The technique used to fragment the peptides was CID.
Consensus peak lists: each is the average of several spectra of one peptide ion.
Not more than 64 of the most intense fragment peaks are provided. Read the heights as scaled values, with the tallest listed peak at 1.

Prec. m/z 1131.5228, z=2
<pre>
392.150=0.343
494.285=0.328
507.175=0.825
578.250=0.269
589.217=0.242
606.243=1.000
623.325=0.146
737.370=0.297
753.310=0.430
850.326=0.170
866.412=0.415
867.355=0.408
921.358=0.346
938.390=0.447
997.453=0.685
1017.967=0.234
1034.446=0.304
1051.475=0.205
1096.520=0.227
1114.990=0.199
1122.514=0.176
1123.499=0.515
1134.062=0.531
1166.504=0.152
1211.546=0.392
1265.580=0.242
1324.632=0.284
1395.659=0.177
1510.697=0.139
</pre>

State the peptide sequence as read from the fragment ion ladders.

The precursor's neutral mass is 2261.031 Da, given m/z 1131.5228 and charge 2+.

The y-ion series, read from the C-terminus, with a start of 19.018 (water plus a proton):
y(n) 494.285: +475.267 = a gap, not read here
y(n) 623.325: +129.040 = E
y(n) 737.370: +114.045 = N
y(n) 866.412: +129.042 = E
y(n) 997.453: +131.041 = M
y(n) 1096.520: +99.067 = V
y(n) 1211.546: +115.026 = D
y(n) 1324.632: +113.086 = L/I
y(n) 1395.659: +71.027 = A
End of the y ladder to MH+: 866.38 = a gap, not read here

From the N-terminus, the b series, with one proton (1.007) as its origin:
b(n) 392.150: +391.143 = a gap, not read here
b(n) 507.175: +115.025 = D
b(n) 606.243: +99.068 = V
b(n) 753.310: +147.067 = F
b(n) 867.355: +114.045 = N
b(n) 938.390: +71.035 = A
b(n) 1051.475: +113.085 = L/I
b(n) 1166.504: +115.029 = D
b(n) 1265.580: +99.076 = V

That gives <gap 391.143>DVFNALDVMENE<gap 475.267>; these steps do not settle the rest. Read L as L or I.

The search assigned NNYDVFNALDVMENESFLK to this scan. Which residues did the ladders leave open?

NNY weighs 391.149, for the gap of 391.143.
SFLK weighs 475.279, for the gap of 475.267.
The whole peptide comes to 2261.031 Da, against 2261.031 measured.

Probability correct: 0.99
Peaks accounted for:
  494.29 y4+
  623.33 y5+
  737.37 y6+
  866.41 y7+
  997.45 y8+
  1096.52 y9+
  1211.55 y10+
  1324.63 y11+
  1395.66 y12+
  392.15 b3+
  507.18 b4+
  606.24 b5+
  753.31 b6+
  867.36 b7+
  938.39 b8+
  1051.48 b9+
  1166.50 b10+
  1265.58 b11+
  589.22 b5-NH3+
  850.33 b7-NH3+
  921.36 b8-NH3+
  1034.45 b9-NH3+
  578.25 a5+
  1122.51 prec-H2O++